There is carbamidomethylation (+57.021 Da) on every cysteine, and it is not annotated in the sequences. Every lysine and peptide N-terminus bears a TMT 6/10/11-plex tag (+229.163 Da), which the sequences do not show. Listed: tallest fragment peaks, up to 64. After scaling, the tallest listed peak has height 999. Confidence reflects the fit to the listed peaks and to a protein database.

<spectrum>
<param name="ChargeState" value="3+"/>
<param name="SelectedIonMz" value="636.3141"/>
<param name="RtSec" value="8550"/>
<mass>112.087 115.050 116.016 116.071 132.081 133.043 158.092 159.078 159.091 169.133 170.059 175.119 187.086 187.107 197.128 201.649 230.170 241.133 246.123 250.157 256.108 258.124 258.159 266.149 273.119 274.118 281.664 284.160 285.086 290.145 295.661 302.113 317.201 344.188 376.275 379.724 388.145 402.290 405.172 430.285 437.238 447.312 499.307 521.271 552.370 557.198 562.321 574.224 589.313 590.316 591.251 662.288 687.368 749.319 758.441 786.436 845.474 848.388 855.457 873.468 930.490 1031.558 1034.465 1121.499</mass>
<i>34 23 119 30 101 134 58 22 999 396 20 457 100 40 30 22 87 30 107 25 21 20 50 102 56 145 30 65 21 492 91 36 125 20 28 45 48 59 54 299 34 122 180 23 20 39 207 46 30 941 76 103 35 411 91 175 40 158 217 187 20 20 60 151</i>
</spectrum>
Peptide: SLCPVSWVSAWDDR [firm, 99%]
Calculated monoisotopic mass: 1905.9246 Da
Precursor error: -2.2 ppm
Cleavages seen: 13 of 13
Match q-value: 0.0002
Protein match: Cytochrome c oxidase subunit 6B1 (Cox6b1, P56391)
Taxon: Mus musculus
Identified fragments:
Imm-R-NH3: 112.087
Imm-C(cam): 133.043
y1-NH3: 158.092
SA internal: 159.078
Imm-W: 159.091
PV-CO internal: 169.133
y1: 175.119
VS internal: 187.107
PV internal: 197.128
tag ion: 230.170
SW-CO internal: 246.123
SW-H2O internal: 256.108
AW internal: 258.124
PVS-H2O internal: 266.149
y2-NH3: 273.119
SW internal: 274.118
PVS internal: 284.160
y2: 290.145
WD internal: 302.113
b1: 317.201
y3-NH3: 388.145
a2: 402.290
y3: 405.172
b2: 430.285
a3: 562.321
y4-NH3: 574.224
b3: 590.316
y4: 591.251
y5: 662.288
b4: 687.368
y6: 749.319
a5: 758.441
b5: 786.436
a6: 845.474
y7: 848.388
b6-H2O: 855.457
b6: 873.468
y8: 1034.465
y9: 1121.499

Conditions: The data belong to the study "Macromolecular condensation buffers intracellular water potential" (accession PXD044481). Organism(s): Mus musculus. Experimental condition: material: primary lung fibroblasts; tmt channels: control, hypoosmotic, hyperosmotic, low temperature, high temperature (duplicates) mixed in one run. The protein sample was treated with trypsin for digestion. Fragmentation by HCD; spectra measured on Q Exactive.